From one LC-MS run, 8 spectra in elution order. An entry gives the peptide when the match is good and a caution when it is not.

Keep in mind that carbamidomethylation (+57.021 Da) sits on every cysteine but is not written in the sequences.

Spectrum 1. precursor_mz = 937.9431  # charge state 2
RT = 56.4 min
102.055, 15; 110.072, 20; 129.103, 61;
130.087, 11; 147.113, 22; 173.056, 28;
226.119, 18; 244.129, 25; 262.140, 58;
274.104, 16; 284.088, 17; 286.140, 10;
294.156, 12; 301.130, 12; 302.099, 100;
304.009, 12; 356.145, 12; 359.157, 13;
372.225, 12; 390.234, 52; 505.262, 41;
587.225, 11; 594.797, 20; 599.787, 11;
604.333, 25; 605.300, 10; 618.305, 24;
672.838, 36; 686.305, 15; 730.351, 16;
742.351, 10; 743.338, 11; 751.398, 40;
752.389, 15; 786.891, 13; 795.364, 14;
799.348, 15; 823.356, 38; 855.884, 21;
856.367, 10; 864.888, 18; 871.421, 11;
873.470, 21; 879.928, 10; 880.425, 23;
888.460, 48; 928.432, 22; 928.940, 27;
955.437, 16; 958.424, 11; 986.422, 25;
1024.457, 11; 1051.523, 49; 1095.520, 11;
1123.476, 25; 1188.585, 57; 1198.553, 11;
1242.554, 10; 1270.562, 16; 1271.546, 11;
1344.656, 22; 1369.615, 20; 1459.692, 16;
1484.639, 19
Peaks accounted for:
147.113  y1 +K
262.140  y2 +D
390.234  y3 +K
505.262  y4 +D
604.333  y5 +V
751.398  y6 +F
888.460  y7 +H
1051.523  y8 +Y
1188.585  y9 +H
594.797  y9(2+)
1344.656  y11 +GV
672.838  y11(2+)
1459.692  y12 +D
730.351  y12(2+)
786.891  y13(2+) +I
879.928  y15(2+) +GE
173.056  b2 +DG
302.099  b3 +E
587.225  b6 +IDG
686.305  b7 +V
823.356  b8 +H
986.422  b9 +Y
1123.476  b10 +H
1270.562  b11 +F
1369.615  b12 +V
1484.639  b13 +D
129.103  y1-18
130.087  y1-17
244.129  y2-18
372.225  y3-18
871.421  y7-17
284.088  b3-18
855.884  b15-17(2+)
274.104  a3
795.364  a8
958.424  a9
1242.554  a11
928.432  parent-18(2+)
928.940  parent-17(2+)
286.140  internal IDG
294.156  internal GVH
301.130  internal HY
359.157  internal DKD
102.055  imm(E)
110.072  imm(H)
880.425  y15(2+) isotope
First choice: DGEIDGVHYHFVDKDK as its M+1 isotope
Chance of being right: 99%
Alternative assignments: -

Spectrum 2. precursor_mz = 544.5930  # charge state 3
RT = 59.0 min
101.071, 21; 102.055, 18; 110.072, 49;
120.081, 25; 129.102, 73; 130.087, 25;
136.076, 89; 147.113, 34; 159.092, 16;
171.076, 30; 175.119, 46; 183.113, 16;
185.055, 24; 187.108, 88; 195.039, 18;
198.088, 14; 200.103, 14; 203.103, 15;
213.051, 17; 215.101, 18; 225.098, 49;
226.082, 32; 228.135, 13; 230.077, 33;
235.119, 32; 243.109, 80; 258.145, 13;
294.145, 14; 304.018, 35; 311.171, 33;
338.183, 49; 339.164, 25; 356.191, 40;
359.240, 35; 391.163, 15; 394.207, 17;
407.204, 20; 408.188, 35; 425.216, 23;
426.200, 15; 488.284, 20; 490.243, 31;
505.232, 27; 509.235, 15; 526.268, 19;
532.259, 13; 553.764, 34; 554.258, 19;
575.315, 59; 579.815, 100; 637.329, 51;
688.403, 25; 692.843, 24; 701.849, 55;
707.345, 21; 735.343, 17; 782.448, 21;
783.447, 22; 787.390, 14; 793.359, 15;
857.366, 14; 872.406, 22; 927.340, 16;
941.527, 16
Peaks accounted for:
175.119  y1 +R
359.240  y3 +IA
488.284  y4 +E
575.315  y5 +S
688.403  y6 +L
579.815  y10(2+)
637.329  y11(2+) +N[Deamidated]
701.849  y12(2+) +E
230.077  b2 +DN
692.843  y12-18(2+)
213.051  b2-17
927.340  b8-17
102.055  imm(E)
First choice: DNEN[Deamidated]NRAELSEIAR
Chance of being right: 90%
Alternative assignments: -

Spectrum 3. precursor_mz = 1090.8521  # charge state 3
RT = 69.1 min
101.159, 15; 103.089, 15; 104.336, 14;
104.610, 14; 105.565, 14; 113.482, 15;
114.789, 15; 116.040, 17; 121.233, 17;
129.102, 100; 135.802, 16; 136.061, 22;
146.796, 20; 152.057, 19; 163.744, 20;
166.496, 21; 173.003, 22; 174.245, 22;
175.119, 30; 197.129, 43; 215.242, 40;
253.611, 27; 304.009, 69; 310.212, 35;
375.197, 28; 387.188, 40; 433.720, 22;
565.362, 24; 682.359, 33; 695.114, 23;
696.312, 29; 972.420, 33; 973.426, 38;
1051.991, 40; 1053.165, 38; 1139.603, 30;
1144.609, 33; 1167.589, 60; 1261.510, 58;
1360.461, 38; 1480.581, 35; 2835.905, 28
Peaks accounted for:
175.119  y1 +R
375.197  y3 +AE
972.420  y8
1261.510  y11 +SSD
1051.991  y19(2+)
1167.589  b10
682.359  b12(2+) +PV
310.212  internal IPV
387.188  internal TPST
696.312  internal PSTCHI
973.426  y8 isotope
First choice: IKETPSTCHIPVIINSSMSSDSNHQMAER as its M+1 isotope
Chance of being right: 60%
Alternative assignments: anything else (40%)

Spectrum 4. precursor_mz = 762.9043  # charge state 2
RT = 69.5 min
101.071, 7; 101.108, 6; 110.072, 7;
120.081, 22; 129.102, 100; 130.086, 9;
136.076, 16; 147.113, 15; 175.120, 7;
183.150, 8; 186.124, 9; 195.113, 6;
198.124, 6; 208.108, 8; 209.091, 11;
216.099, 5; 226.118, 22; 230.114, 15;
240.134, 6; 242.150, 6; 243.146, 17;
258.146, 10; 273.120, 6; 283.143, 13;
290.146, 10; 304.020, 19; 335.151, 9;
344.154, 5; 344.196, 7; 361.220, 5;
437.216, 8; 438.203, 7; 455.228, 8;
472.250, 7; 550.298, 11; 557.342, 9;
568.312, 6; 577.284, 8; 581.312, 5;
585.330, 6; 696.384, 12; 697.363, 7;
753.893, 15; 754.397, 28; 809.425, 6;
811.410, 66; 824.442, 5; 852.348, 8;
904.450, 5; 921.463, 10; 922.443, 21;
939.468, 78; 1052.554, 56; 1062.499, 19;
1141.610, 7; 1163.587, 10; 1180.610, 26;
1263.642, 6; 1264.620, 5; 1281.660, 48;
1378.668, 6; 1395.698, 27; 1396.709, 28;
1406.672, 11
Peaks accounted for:
290.146  y2 +RD
550.298  y4 +FI
697.363  y5 +F
754.397  y6 +G
811.410  y7 +G
939.468  y8 +Q
1052.554  y9 +I
1180.610  y10 +Q
1281.660  y11 +T
1395.698  y12 +N
243.146  b2 +KN
344.196  b3 +T
472.250  b4 +Q
585.330  b5 +I
273.120  y2-17
921.463  y8-18
922.443  y8-17
1163.587  y10-17
1263.642  y11-18
1264.620  y11-17
1378.668  y12-17
226.118  b2-17
455.228  b4-17
568.312  b5-17
809.425  b8-18
101.108  a1
557.342  a5
753.893  parent-17(2+)
216.099  internal NT
230.114  internal TQ
242.150  internal QI
344.154  internal NTQ
101.071  imm(Q)
120.081  imm(F)
1396.709  y12 isotope
First choice: KNTQIQGGFFIRD as its M+1 isotope
Chance of being right: 99%
Alternative assignments: -

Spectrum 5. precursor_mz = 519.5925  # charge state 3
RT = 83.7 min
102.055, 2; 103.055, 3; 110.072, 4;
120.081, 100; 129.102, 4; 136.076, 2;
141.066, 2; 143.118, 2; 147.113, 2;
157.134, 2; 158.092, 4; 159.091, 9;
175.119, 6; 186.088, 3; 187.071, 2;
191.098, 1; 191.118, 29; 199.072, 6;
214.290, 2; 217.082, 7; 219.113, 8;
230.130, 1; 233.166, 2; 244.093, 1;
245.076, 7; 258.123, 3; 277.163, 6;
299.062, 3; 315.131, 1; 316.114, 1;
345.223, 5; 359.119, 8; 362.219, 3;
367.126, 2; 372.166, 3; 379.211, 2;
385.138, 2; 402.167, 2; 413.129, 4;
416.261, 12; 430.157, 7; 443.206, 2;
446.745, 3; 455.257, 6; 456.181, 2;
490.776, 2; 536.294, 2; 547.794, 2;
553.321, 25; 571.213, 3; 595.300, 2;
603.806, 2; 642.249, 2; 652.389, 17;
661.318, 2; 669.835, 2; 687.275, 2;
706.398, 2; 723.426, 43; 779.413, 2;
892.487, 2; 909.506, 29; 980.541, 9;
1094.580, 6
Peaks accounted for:
175.119  y1 +R
345.223  y3 +GL
416.261  y4 +A
553.321  y5 +H
277.163  y5(2+)
652.389  y6 +V
723.426  y7 +A
362.219  y7(2+)
909.506  y8 +W
455.257  y8(2+)
980.541  y9 +A
490.776  y9(2+)
1094.580  y10 +N
547.794  y10(2+)
669.835  y12(2+) +N[Deamidated]E
219.113  b2 +FA
158.092  y1-17
536.294  y5-17
706.398  y7-17
892.487  y8-17
446.745  y8-17(2+)
603.806  y11-17(2+)
661.318  y12-17(2+)
191.118  a2
186.088  internal NA
187.071  internal AN[Deamidated]
217.082  internal N[Deamidated]E-28
230.130  internal AW-28
244.093  internal EN
245.076  internal N[Deamidated]E
258.123  internal AW
315.131  internal ENA
316.114  internal AN[Deamidated]E
359.119  internal N[Deamidated]EN
372.166  internal NAW
379.211  internal AVHA
430.157  internal AN[Deamidated]EN
443.206  internal NAWA
102.055  imm(E)
110.072  imm(H)
120.081  imm(F)
159.091  imm(W)
First choice: FAN[Deamidated]ENAWAVHAGLR
Chance of being right: 95%
Alternative assignments: -

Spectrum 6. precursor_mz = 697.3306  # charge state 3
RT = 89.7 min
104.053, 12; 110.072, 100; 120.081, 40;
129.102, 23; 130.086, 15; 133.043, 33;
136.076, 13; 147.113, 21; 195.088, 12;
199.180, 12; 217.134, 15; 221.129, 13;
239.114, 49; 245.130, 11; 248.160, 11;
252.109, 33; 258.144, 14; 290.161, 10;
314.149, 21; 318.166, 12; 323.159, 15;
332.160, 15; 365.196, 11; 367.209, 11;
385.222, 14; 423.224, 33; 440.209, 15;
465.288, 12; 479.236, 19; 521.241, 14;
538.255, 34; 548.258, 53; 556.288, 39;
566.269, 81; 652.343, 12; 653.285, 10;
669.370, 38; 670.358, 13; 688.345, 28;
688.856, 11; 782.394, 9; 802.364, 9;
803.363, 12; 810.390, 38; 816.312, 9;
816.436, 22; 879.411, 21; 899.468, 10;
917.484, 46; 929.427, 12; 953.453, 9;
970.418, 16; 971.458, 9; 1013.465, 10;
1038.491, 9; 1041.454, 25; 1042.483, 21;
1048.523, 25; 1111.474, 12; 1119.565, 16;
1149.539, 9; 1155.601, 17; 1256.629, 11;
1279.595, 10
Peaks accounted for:
147.113  y1 +K
248.160  y2 +T
385.222  y3 +H
556.288  y5 +GN
669.370  y6 +L
816.436  y7 +F
917.484  y8 +T
1048.523  y9 +M
1119.565  y10 +A
1279.595  y11 +C
252.109  b2 +HN
365.196  b3 +I
479.236  b4 +N
566.269  b5 +S
332.160  b6(2+) +P
810.390  b7 +F
970.418  b8 +C
1041.454  b9 +A
521.241  b9(2+)
129.102  y1-18
130.086  y1-17
367.209  y3-18
652.343  y6-17
899.468  y8-18
548.258  b5-18
323.159  b6-18(2+)
782.394  a7
1013.465  a9
217.134  internal PF-28
239.114  internal HT
245.130  internal PF
104.053  imm(M)
110.072  imm(H)
120.081  imm(F)
133.043  imm(C(cam))
First choice: HNINSPFCAMTFLGNHTK as its M+1 isotope
Chance of being right: 99%
Alternative assignments: -

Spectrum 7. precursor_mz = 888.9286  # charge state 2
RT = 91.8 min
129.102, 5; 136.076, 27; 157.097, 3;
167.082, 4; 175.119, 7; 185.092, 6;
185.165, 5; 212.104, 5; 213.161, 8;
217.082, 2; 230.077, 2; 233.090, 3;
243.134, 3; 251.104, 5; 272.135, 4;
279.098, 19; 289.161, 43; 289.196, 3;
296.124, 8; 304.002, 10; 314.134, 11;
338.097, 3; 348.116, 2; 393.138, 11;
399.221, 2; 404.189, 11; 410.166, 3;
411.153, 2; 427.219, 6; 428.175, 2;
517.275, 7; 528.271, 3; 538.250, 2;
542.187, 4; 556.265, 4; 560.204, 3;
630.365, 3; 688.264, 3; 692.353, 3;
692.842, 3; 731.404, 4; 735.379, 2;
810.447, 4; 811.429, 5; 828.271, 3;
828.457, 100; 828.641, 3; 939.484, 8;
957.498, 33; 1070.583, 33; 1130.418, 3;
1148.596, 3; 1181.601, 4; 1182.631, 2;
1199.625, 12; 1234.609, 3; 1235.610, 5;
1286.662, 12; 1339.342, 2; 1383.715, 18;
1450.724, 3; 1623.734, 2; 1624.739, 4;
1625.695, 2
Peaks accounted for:
175.119  y1 +R
289.161  y2 +N
404.189  y3 +D
517.275  y4 +I
731.404  y6 +TL
828.457  y7 +P
957.498  y8 +E
1070.583  y9 +L
1199.625  y10 +E
1286.662  y11 +S
1383.715  y12 +P
692.353  y12(2+)
279.098  b2 +YD
393.138  b3 +N
272.135  y2-17
810.447  y7-18
811.429  y7-17
939.484  y8-18
560.204  b5-17
688.264  b6-18
251.104  a2
157.097  internal PS-28
167.082  internal PS-18
185.092  internal PS
212.104  internal NP
217.082  internal SE
230.077  internal DN
243.134  internal EL
296.124  internal PSE-18
314.134  internal PSE
427.219  internal PSEL
428.175  internal NPSE
556.265  internal PSELE
136.076  imm(Y)
First choice: YDNPSELEPTLIDNR as its M+1 isotope
Chance of being right: 99%
Alternative assignments: -

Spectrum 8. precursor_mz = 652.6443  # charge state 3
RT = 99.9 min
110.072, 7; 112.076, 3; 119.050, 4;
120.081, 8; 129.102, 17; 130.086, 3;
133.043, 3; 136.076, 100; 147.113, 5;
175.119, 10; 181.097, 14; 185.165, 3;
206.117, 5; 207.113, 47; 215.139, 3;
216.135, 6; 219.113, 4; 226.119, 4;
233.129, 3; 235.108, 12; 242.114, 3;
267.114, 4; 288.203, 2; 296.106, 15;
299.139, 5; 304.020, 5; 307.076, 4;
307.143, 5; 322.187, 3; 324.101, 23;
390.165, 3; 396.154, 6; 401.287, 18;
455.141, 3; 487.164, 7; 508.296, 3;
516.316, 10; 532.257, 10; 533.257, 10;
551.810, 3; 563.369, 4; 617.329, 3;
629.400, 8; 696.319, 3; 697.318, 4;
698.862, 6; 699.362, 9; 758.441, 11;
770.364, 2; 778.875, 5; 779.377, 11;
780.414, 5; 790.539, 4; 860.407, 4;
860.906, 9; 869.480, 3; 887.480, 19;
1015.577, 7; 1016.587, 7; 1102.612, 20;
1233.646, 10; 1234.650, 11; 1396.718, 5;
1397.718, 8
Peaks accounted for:
175.119  y1 +R
288.203  y2 +L
401.287  y3 +L
516.316  y4 +D
629.400  y5 +L
758.441  y6 +E
887.480  y7 +E
1015.577  y8 +K
508.296  y8(2+)
1102.612  y9 +S
551.810  y9(2+)
1233.646  y10 +M
617.329  y10(2+)
1396.718  y11 +Y
698.862  y11(2+)
778.875  y12(2+) +C
860.407  y13(2+) +Y
235.108  b2 +AY
869.480  y7-18
770.364  y12-17(2+)
207.113  a2
216.135  internal SK
296.106  internal YC-28
324.101  internal YC
455.141  internal CYM
487.164  internal YYC
133.043  imm(C(cam))
136.076  imm(Y)
699.362  y11(2+) isotope
779.377  y12(2+) isotope
860.906  y13(2+) isotope
1016.587  y8 isotope
1234.650  y10 isotope
1397.718  y11 isotope
First choice: AYYCYMSKEELDLLR as its M+2 isotope
Chance of being right: 99%
Alternative assignments: -

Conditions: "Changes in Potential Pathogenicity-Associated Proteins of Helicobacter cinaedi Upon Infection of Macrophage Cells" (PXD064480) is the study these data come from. Sample origin: Helicobacter cinaedi CCUG 18818 = ATCC BAA-847. Sample details: strain: ATCC BAA-847. Proteins were digested with trypsin. Spectrometer: Q Exactive HF.